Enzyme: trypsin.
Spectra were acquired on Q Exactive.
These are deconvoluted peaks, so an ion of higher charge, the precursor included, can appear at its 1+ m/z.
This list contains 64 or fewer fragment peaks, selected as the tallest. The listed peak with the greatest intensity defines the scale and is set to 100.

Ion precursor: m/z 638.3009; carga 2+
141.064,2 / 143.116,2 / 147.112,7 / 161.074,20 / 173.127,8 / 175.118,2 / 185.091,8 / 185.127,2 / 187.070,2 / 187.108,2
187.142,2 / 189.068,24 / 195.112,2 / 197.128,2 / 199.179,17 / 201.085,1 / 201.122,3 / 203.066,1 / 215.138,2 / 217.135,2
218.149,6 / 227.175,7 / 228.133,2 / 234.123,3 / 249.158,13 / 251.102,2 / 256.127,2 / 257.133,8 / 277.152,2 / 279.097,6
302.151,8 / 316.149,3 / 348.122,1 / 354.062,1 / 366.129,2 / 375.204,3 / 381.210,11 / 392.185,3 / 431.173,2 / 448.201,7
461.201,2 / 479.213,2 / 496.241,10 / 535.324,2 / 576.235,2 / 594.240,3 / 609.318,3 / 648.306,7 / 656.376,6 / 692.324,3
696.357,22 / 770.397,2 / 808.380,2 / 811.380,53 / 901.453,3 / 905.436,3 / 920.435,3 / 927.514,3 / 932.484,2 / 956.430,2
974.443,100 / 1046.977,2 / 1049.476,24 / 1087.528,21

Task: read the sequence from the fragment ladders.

Precursor: m/z 638.3009; charge: 2+; neutral mass: 1274.587 Da.

For the y series, read from the C-terminus and start from water plus a proton (19.018):
y1 147.112: +128.094 = K
y2 218.149: +71.037 = A
y3 381.210: +163.061 = Y
y4 496.241: +115.031 = D
y5 609.318: +113.077 = L/I
y6 696.357: +87.039 = S
y7 811.380: +115.023 = D
y8 974.443: +163.063 = Y
y9 1087.528: +113.085 = L/I
Taking the last y ion from MH+ leaves 188.07 = maybe G + M, or S + T; order not shown

b series, read from the N-terminus, starting from a proton (1.007):
b2 189.068: +188.061 = maybe G + M, or S + T; order not shown
b3 302.151: +113.083 = L/I

These singly charged ions give only part of the sequence: [gap 188.061]LYDSLDYAK. I and L are not distinguished.

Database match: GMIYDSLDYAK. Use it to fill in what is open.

Gap 188.061 -> GM (188.062)
The whole peptide comes to 1274.585 Da, against 1274.587 measured.

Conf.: confident, 99%
Identified fragments:
ion	m/z
y1	147.112
y2	218.149
y3	381.210
y4	496.241
y5	609.318
y6	696.357
y7	811.380
y8	974.443
y9	1087.528
b2	189.068
b3	302.151
y2-NH3	201.122
y4-NH3	479.213
y8-H2O	956.430
a2	161.074
internal DS	203.066
internal IY-CO	249.158
internal YD-CO	251.102
internal IY	277.152
internal YD	279.097
internal DSL	316.149
internal YDS	366.129
internal DSLD	431.173